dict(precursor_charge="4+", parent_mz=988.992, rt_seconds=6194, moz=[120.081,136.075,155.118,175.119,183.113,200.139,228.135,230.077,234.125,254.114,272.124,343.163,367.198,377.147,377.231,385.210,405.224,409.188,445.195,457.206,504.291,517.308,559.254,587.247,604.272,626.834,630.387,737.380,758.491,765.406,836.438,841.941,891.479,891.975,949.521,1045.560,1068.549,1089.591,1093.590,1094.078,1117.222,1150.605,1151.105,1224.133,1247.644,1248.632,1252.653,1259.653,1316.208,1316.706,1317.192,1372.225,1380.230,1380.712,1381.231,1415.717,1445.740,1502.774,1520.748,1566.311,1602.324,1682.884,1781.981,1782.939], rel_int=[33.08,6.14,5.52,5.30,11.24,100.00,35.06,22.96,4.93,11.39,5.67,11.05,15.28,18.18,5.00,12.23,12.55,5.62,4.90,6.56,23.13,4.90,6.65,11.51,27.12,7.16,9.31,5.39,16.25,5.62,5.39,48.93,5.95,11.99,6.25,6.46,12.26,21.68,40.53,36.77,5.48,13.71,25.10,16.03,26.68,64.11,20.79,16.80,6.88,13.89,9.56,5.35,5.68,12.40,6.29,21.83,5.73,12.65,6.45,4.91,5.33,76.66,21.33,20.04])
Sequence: NIDNFFAENEQLAFNPGHIVPGIYYSEDKLLQTR - 0.99
PTMs: none; Formula: C180H266N46O55; Calculated monoisotopic mass: 3951.9432 Da; Explained intensity: 67%; Observed mass: 3951.939 Da
Peak annotations:
| m/z | ion |
|---|---|
| 175.12 | y1 |
| 517.31 | y4 |
| 630.39 | y5 |
| 758.49 | y6 |
| 1089.59 | y9 |
| 1252.65 | y10 |
| 626.83 | y10^2+ |
| 1415.72 | y11 |
| 1682.88 | y14 |
| 841.94 | y14^2+ |
| 891.48 | y15^2+ |
| 1093.59 | y19^2+ |
| 1150.61 | y20^2+ |
| 1224.13 | y21^2+ |
| 1259.65 | y22^2+ |
| 1316.21 | y23^2+ |
| 1380.23 | y24^2+ |
| 1566.31 | y27^2+ |
| 1117.22 | y29^3+ |
| 228.14 | b2 |
| 343.16 | b3 |
| 457.21 | b4 |
| 604.27 | b5 |
| 587.25 | b5-NH3 |
| 200.14 | a2 |
| 230.08 | internal DN |
| 377.15 | internal DNF |
| 405.22 | internal PGHI |
| 409.19 | internal NFF |
| 504.29 | internal PGHIV |
| 120.08 | Imm-F |
| 136.08 | Imm-Y |
| 891.98 | y15^2+ M+1 |
| 1151.11 | y20^2+ M+1 |
| 1316.71 | y23^2+ M+1 |

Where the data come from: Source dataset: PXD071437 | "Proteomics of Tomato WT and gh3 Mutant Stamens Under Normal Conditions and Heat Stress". Biological source: Solanum lycopersicum. Sample details: strain: Micro-Tom; material: stamens from 10 mm floral buds. The protease used was trypsin. The instrument in this experiment was Q Exactive.